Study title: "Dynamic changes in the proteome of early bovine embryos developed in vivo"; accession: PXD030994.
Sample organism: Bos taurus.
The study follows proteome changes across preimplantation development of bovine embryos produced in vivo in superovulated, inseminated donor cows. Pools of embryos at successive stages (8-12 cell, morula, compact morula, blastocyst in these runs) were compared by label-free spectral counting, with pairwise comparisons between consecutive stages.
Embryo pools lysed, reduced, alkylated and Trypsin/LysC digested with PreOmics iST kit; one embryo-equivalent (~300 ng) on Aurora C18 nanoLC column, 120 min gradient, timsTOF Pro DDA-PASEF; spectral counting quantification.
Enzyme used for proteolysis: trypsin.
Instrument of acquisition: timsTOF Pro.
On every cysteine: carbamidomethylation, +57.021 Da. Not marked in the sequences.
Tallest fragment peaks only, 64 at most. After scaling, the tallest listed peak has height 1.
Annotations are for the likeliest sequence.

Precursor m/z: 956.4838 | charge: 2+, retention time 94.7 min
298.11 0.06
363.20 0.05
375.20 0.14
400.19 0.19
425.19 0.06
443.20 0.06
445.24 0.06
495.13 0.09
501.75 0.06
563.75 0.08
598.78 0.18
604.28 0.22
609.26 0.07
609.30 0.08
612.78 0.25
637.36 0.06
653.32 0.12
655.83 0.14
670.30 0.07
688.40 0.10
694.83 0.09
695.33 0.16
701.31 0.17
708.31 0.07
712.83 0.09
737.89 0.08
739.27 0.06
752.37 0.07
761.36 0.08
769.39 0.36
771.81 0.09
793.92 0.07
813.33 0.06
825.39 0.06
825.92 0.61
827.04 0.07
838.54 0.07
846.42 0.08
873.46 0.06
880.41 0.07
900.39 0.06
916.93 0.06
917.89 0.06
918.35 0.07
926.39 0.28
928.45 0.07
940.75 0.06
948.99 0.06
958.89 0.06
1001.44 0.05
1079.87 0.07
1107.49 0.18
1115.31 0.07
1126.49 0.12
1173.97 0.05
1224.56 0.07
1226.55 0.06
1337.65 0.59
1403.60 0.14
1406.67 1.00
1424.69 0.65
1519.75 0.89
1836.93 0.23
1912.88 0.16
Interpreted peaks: y3 375.20, y6 688.40, b4 400.19, b7 701.31, b12 1224.56, b12^2+ 612.78, b13 1337.65, b14 1424.69, b14^2+ 712.83, b15^2+ 769.39, b16^2+ 825.92, b17 1836.93, b11-H2O 1107.49, b12-NH3^2+ 604.28, b14-H2O 1406.67, b15-H2O 1519.75
Best candidate: RGADPGM[Oxidation]PEPTVLSLLWG
Reliability: probable
Other contenders: none close
Mods: oxidation on M7
Formula: C85H134N22O26S
Precursor error: -1.6 ppm
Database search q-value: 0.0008
Precursor neutral mass: 1910.953 Da
Order not fixed by the main ion series: R1-D4, P5-M7, P8-V12